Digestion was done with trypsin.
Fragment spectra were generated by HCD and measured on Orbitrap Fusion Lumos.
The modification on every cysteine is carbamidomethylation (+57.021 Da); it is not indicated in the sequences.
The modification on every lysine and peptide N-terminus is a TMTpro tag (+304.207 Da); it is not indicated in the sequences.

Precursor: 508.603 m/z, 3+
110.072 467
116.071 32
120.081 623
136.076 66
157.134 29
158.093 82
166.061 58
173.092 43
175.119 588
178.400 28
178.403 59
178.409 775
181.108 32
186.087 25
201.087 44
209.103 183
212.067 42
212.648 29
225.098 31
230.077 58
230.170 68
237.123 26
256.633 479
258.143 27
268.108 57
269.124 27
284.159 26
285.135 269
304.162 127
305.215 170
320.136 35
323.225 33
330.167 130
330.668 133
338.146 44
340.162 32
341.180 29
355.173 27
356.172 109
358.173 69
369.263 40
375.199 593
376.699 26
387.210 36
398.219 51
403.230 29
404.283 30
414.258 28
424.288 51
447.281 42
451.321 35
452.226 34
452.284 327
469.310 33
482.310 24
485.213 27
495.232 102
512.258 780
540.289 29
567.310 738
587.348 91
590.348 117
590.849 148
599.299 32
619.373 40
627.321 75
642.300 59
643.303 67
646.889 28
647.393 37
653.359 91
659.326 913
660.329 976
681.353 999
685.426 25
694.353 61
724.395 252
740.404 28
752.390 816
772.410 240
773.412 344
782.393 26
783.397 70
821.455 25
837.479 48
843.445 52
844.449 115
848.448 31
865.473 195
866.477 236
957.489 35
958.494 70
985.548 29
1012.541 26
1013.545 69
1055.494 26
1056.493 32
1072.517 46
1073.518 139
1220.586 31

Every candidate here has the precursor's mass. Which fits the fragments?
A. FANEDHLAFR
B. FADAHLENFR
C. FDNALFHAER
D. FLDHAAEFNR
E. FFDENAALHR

C (FDNALFHAER).

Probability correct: 0.99
Annotated peaks:
110.07 immonium H
120.08 immonium F
158.09 y1-NH3
173.09 int(AE-CO)
175.12 y1
181.11 int(HA-CO)
186.09 int(NA)
201.09 int(AE)
209.10 int(HA)
230.08 int(DN)
256.63 y4++
285.14 int(FH)
304.16 y2
305.22 whole tag
320.14 int(HAE-H2O)
330.17 y5++
338.15 int(HAE)
356.17 int(FHA)
358.17 y3-NH3
375.20 y3
398.22 int(LFH)
424.29 a1
452.28 b1
485.21 int(FHAE)
495.23 y4-NH3
512.26 y4
567.31 b2
642.30 y5-NH3
653.36 a3
659.33 y5
681.35 b3
724.40 a4
752.39 b4
772.41 y6
837.48 a5
843.45 y7
848.45 b5-NH3
865.47 b5
957.49 y8
1012.54 b6
1055.49 y9-NH3
1056.49 y9-NH3 isotope
1072.52 y9